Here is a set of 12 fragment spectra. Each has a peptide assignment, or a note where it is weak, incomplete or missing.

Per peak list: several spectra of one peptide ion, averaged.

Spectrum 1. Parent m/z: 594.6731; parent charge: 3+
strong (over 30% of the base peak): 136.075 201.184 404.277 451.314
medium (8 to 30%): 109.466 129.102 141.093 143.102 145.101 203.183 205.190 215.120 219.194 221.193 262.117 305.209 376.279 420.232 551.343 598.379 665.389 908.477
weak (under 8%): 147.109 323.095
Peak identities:
451.314,y1
598.379,y2
404.277,b1
551.343,b2
665.389,b3
376.279,a1
262.117,int FN
136.075,imm(Y)
305.209,whole tag
Rank 1: [iTRAQ8plex]-VFNQDLYFK[iTRAQ8plex], probability 0.99
Chemical formula: C71[13C]14H128N18[15N]2O21 | Order not fixed by the main ion series: Q4-Y7

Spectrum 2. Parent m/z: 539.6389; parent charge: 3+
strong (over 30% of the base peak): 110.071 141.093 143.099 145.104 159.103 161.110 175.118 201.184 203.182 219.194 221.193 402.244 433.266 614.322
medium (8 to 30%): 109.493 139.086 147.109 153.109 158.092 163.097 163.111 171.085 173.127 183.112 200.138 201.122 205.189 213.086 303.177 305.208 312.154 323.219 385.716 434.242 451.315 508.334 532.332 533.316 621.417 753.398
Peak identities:
175.118,y1
303.177,y3
402.244,y4
614.322,y6
385.716,y7²⁺
433.266,b1
532.332,b2
158.092,y1-NH3
753.398,y7-NH3
312.154,int PDV
305.208,whole tag
Rank 1: [iTRAQ8plex]-QVTVDRPDVAGR, probability 0.99
Chemical formula: C61[13C]7H117N22[15N]O22 | Order not fixed by the main ion series: T3-D5, P7-D8, A10-G11

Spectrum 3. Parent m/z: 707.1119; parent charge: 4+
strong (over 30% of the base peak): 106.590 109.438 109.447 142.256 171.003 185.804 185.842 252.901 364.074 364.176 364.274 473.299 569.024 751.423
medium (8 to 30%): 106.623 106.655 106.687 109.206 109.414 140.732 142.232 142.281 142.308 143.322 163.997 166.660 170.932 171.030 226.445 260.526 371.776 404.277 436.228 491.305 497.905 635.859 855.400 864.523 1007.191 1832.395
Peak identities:
436.228,y4
404.277,b1
491.305,b2
751.423,b4
473.299,b2-H2O
Rank 1: [iTRAQ8plex]-VSPYIAELEQLEEQAQQEGFGR, probability 0.60

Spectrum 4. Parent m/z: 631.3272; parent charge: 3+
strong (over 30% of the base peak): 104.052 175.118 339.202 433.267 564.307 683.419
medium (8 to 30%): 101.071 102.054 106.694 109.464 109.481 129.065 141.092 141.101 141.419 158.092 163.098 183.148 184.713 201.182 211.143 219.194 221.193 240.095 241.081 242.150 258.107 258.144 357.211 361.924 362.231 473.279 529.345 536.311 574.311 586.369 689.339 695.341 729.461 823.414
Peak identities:
175.118,y1
473.279,y4
586.369,y5
683.419,y6
433.267,b1
564.307,b2
695.341,b3
823.414,b4
158.092,y1-NH3
536.311,a2
183.148,int PL-CO
211.143,int PL
240.095,int QE-H2O
242.150,int LQ
258.107,int QE
339.202,int QPL
101.071,imm(Q)
102.054,imm(E)
104.052,imm(M)
Rank 1: [iTRAQ8plex]-QMMQEEQPLQVAR, probability 0.99
Chemical formula: C72[13C]7H134N23[15N]O25S2 | From protein: 26S proteasome regulatory subunit 7 homolog A (RPT1A, Q9SSB5) | Order not fixed by the main ion series: E5-Q7, Q10-A12

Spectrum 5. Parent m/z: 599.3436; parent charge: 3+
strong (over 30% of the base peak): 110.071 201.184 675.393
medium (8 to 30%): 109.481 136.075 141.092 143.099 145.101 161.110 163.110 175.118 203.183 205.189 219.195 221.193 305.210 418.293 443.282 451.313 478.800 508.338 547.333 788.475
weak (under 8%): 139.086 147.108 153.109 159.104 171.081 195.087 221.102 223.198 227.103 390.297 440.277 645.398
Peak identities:
451.313,y1
508.338,y2
645.398,y3
418.293,b1
547.333,b2
675.393,b3
788.475,b4
390.297,a1
195.087,int HG
110.071,imm(H)
305.210,whole tag
Rank 1: [iTRAQ8plex]-LEQLFSEHGK[iTRAQ8plex], probability 0.99
Chemical formula: C67[13C]14H130N20[15N]2O23 | From protein: 31 kDa ribonucleoprotein, chloroplastic (CP31A, Q04836) | Order not fixed by the main ion series: F5-E7

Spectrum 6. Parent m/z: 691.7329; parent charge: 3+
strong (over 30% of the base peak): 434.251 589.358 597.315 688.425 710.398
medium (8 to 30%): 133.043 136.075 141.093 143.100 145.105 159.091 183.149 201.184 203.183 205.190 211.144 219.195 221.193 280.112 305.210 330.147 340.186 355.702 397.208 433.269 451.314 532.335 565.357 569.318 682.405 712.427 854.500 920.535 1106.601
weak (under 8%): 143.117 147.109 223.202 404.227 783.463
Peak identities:
451.314,y1
565.357,y2
712.427,y3
783.463,y4
854.500,y5
434.251,b1
597.315,b2
710.398,b3
920.535,b5
1106.601,b7
569.318,a2
183.149,int LP-CO
211.144,int LP
340.186,int PIE
397.208,int PIEG
136.075,imm(Y)
305.210,whole tag
Rank 1: [iTRAQ8plex]-EYLPIEGLAAFNK[iTRAQ8plex], probability 0.99
Chemical formula: C83[13C]14H153N21[15N]2O26 | From protein: Aspartate aminotransferase, chloroplastic (ASP5, P46248) | Order not fixed by the main ion series: P4-I5, E6-G7

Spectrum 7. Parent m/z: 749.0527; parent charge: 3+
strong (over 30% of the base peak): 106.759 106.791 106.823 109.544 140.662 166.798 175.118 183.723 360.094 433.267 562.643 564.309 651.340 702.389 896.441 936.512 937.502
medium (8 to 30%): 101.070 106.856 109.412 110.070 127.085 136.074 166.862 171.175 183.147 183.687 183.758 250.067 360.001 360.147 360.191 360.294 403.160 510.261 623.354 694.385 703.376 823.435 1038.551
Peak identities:
175.118,y1
510.261,y4
623.354,y5
694.385,y6
823.435,y7
433.267,b1
564.309,b2
651.340,b3
896.441,b6
101.070,imm(Q)
136.074,imm(Y)
Rank 1: [iTRAQ8plex]-QMSTSGPLTSQEAIYTAR, probability 0.99
Chemical formula: C88[13C]7H157N26[15N]O33S | From protein: Uric acid degradation bifunctional protein TTL (TTL, Q9LVM5) | Order not fixed by the main ion series: T4-G6, P7-Q11, Y15-A17

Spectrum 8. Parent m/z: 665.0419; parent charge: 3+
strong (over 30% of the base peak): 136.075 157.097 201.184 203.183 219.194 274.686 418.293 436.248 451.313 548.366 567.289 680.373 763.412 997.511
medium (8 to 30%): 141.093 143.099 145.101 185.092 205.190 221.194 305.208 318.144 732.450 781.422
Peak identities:
451.313,y1
548.366,y2
274.686,y2²⁺
732.450,y4
436.248,b1
567.289,b2
680.373,b3
781.422,b4
763.412,b4-H2O
997.511,b6-H2O
157.097,int PS-CO
185.092,int PS
305.208,whole tag
Rank 1: [iTRAQ8plex]-MMLTFSVFPSPK[iTRAQ8plex], probability 0.99
Chemical formula: C79[13C]14H149N19[15N]2O22S2 | Order not fixed by the main ion series: F5-F8, P9-S10

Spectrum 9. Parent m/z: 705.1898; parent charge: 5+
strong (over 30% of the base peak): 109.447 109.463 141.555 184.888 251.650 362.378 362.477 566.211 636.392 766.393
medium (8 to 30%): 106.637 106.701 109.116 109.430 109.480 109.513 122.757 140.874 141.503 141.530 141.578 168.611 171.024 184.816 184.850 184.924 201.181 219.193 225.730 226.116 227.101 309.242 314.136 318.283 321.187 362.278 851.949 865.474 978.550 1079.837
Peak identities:
636.392,y3
766.393,b4
865.474,b5
978.550,b6
Rank 1: [iTRAQ8plex]-FEQGVIGTPQLTDSIEIPESVEVLGQK[iTRAQ8plex], probability 0.60

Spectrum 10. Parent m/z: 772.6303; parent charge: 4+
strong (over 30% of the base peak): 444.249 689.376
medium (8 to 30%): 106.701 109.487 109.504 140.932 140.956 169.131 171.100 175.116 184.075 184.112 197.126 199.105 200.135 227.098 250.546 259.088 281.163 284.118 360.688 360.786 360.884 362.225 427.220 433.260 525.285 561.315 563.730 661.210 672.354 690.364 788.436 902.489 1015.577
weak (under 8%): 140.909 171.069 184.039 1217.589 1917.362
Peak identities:
175.116,y1
444.249,y4
1217.589,y11
362.225,b1
433.260,b2
561.315,b3
689.376,b4
788.436,b5
902.489,b6
1015.577,b7
427.220,y4-NH3
672.354,b4-NH3
169.131,int PV-CO
197.126,int PV
199.105,int PT
227.098,int PE
284.118,int PEG
Rank 1: [iTRAQ8plex]-GAQQVNLPVPEGC[Carbamidomethyl]TDPVAEN[Deamidated]FDPTAR, probability 0.90
Chemical formula: C125[13C]7H207N36[15N]O46S | From protein: Ribulose bisphosphate carboxylase/oxygenase activase, chloroplastic (RCA, P10896) | Order not fixed by the main ion series: P8-D15, P16-D22, P23-A25

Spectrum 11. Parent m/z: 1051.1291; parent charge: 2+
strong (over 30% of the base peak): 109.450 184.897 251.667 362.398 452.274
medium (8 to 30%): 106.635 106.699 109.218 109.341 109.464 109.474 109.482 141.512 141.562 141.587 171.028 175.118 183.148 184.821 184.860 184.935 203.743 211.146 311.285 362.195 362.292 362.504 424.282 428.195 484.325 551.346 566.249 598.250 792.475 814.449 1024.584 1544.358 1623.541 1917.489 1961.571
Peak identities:
175.118,y1
484.325,y4
814.449,y7
1024.584,y9
452.274,b1
551.346,b2
792.475,b4
424.282,a1
428.195,int PLGC[Carbamidomethyl]
Rank 1: [iTRAQ8plex]-FVIQTLAPLGC[Carbamidomethyl]LPIVR, probability 0.90
Chemical formula: C91[13C]7H165N24[15N]O23S | Order not fixed by the main ion series: I3-Q4, T5-A7, P8-L9, G10-L12, P13-V15

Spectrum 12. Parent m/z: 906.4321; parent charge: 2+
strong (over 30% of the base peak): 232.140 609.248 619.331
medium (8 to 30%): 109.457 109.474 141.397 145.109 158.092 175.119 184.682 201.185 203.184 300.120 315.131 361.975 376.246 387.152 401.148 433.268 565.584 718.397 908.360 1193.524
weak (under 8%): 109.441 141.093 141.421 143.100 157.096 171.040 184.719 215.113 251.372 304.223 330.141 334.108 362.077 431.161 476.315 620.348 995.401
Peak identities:
175.119,y1
232.140,y2
609.248,y5
908.360,y8
995.401,y9
1193.524,y11
376.246,b1
433.268,b2
619.331,b4
718.397,b5
158.092,y1-NH3
215.113,y2-NH3
330.141,y3-NH3
476.315,a3
300.120,int PSD
334.108,int SDM
387.152,int SPSD
431.161,int PSDM
Rank 1: [iTRAQ8plex]-AGADVVSPSDMMDGR, probability 0.99
Chemical formula: C66[13C]7H122N21[15N]O27S2 | From protein: Delta-aminolevulinic acid dehydratase 1, chloroplastic (HEMB1, Q9SFH9) | Order not fixed by the main ion series: A3-D4, P8-D10, M11-D13

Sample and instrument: The material is from Arabidopsis thaliana. Method used for fragmentation: HCD.